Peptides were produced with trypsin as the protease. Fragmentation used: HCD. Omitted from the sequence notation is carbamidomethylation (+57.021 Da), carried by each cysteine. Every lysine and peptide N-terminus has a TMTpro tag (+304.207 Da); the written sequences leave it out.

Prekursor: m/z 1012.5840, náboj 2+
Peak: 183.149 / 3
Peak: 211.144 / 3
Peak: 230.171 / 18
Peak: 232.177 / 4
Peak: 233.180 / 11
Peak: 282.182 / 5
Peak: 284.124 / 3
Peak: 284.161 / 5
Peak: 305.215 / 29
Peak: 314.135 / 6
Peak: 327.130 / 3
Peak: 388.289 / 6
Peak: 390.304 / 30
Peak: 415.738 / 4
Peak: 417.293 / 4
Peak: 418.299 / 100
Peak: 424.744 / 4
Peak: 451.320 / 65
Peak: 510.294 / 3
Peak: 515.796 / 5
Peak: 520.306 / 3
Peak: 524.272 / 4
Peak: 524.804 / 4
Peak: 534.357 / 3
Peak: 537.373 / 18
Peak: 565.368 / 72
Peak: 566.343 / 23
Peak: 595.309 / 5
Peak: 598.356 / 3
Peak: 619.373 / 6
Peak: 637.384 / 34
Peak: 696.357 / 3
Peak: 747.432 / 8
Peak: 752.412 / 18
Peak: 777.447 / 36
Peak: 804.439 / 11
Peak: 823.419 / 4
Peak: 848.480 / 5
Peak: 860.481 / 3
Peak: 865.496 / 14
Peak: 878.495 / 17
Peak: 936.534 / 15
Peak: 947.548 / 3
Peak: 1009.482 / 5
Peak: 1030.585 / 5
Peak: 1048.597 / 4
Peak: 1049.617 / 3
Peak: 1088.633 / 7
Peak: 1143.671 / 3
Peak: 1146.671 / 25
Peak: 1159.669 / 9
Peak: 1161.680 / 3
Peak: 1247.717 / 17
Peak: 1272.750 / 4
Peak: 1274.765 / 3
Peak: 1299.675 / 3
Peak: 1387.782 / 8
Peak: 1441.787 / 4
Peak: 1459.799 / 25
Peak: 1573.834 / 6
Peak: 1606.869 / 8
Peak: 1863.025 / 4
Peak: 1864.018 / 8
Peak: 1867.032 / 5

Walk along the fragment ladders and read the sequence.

At charge 2+, a precursor m/z of 1012.5840 gives a neutral mass of 2023.153 Da.

The y-ion series, read from the C-terminus, with a start of 19.018 (water plus a proton):
y1 451.320: +432.302 = K(+304.21)
y2 566.343: +115.023 = a gap consistent with D
y3 637.384: +71.041 = A
y4 752.412: +115.028 = D
y5 865.496: +113.084 = L/I
y6 936.534: +71.038 = A
y7 1049.617: +113.083 = L/I
y8 1146.671: +97.054 = P
y9 1247.717: +101.046 = T
y11 1459.799: +212.082 = a gap that may be D + P (this step gives no order)
y12 1606.869: +147.070 = F
Intact peptide (MH+) less the final y ion: 417.29 = L/I with the terminal +304.21

Start at 1.007 (a proton) and follow the b series from the N-terminus:
b1 418.299: +417.292 = L/I with the terminal +304.21
b2 565.368: +147.069 = F
b4 777.447: +212.079 = a gap that may be D + P (this step gives no order)
b5 878.495: +101.048 = T
b7 1088.633: +210.138 = a gap that may be L/I + P (this step gives no order)
b8 1159.669: +71.036 = A
b9 1272.750: +113.081 = L/I
b10 1387.782: +115.032 = D
b12 1573.834: +186.052 = a gap that may be A + D, or E + G (this step gives no order)
End of the b ladder to MH+ - H2O: 432.32 = K(+304.21)

The steps fix LF(212.079 Da)TPLALDA(115.023 Da)K, where a mass stands for residues that they leave open. Each L may be isoleucine.

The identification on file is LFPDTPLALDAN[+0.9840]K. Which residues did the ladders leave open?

212.079: PD, 212.080 by calculation
115.023: N[+0.9840], 115.027 by calculation
Whole peptide: calculated 2023.149 Da, measured 2023.153.

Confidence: 99%
Peak identities:
- PL-CO internal, 183.149
- PL internal, 211.144
- PLA internal, 282.182
- intact tag, 305.215
- PDT internal, 314.135
- a1, 390.304
- b1, 418.299
- y1, 451.320
- PLALD internal, 510.294
- PDTPL internal, 524.272
- a2, 537.373
- b2, 565.368
- y2, 566.343
- PDTPLA internal, 595.309
- y3-H2O, 619.373
- y3, 637.384
- y4, 752.412
- b4, 777.447
- b5-H2O, 860.481
- y5, 865.496
- b5, 878.495
- y6, 936.534
- y7, 1049.617
- b7, 1088.633
- y8, 1146.671
- b8, 1159.669
- y9, 1247.717
- b9, 1272.750
- b10, 1387.782
- y11-H2O, 1441.787
- y11, 1459.799
- b12, 1573.834
- y12, 1606.869